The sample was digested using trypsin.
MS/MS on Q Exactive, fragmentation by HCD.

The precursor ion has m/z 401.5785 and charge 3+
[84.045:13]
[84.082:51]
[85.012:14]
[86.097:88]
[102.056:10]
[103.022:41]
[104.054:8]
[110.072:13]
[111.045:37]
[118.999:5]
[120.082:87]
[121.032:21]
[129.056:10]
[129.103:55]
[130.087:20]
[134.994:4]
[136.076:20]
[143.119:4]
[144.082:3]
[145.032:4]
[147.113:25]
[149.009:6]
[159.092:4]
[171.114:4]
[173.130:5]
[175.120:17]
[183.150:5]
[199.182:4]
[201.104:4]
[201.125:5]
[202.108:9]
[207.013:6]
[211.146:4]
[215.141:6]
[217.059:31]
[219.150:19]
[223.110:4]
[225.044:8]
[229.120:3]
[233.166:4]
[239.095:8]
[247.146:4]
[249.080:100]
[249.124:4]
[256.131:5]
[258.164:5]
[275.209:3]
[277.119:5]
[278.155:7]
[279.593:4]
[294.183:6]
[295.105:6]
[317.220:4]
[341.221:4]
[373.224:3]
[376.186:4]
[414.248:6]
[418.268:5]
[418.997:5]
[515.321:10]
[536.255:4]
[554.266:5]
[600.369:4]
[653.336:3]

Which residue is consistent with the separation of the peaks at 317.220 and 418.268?
The residue mass of threonine (T) is 101.048, which matches the gap of 101.048.

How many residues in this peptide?
Residue count: 11.

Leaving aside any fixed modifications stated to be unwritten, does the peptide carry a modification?
No, none.

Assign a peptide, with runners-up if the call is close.
#1 KFPLTTPTGLK, firm, 99%

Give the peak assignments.
K-NH3 immonium = 84.082 | L/I immonium = 86.097 | F immonium = 120.082 | y1-H2O = 129.103 | y1-NH3 = 130.087 | y1 = 147.113 | y4-NH3++ = 201.125 | internal-PTG = 256.131 | y5++ = 258.164 | b5++ = 294.183 | y3 = 317.220 | b3 = 373.224 | y4 = 418.268 | y5 = 515.321

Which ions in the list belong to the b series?
b3 and b5.

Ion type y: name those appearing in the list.
y1, y3, y4 and y5.

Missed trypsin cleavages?
1, located after K1.

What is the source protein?
Similar to NADH dehydrogenase I chain F (1st module) EC: 1.6.5.3 (NuoF, Q1PZQ6, Kuenenia stuttgartiensis), residues 217 to 227 (shared; other genes: 1).